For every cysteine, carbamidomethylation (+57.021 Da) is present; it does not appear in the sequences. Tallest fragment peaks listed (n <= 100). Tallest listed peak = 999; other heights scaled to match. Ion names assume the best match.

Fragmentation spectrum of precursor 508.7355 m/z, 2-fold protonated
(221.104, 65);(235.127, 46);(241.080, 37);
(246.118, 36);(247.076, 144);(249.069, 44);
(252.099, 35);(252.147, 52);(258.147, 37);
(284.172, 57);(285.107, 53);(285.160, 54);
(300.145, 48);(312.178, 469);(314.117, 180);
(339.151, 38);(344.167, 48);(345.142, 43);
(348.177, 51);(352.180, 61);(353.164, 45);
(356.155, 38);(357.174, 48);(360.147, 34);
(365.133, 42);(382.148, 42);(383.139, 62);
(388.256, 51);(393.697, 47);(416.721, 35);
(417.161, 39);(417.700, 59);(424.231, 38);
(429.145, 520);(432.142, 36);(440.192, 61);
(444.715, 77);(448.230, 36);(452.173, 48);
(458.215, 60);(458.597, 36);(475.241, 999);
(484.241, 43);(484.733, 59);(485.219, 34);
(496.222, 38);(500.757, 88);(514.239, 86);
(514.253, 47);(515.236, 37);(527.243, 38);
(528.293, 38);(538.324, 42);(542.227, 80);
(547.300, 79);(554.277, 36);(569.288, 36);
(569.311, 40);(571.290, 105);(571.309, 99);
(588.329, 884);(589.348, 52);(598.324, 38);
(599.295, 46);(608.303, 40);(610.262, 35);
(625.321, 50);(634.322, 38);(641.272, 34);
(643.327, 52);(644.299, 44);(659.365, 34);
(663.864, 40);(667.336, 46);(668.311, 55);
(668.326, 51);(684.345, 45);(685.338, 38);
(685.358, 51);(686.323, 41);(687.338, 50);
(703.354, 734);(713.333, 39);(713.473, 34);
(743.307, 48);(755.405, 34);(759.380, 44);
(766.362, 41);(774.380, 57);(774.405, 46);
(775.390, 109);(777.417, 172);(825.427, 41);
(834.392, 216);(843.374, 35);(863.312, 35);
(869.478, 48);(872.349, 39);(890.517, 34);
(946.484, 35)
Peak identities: {"internal-MD": 247.076, "y2": 312.178, "b3": 314.117, "y5 2+": 352.180, "y6 2+": 417.700, "b4": 429.145, "y3-NH3": 458.215, "y3": 475.241, "b5": 542.227, "y4": 588.329, "y5-H2O": 685.338, "y5-NH3": 686.323, "y5": 703.354, "y6": 834.392}
Interpretation: (pyro)-EAMDLYHR (more likely than not)
Measured neutral mass: 1015.456 Da

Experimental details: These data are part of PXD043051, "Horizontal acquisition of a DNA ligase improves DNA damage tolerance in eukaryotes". organism=Adineta vaga. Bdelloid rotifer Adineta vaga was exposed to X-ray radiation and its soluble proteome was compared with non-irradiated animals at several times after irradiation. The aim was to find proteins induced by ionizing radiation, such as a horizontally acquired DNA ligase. The sample: material: whole animal soluble protein extract. Proteins were proteolysed with trypsin. Run on timsTOF Pro.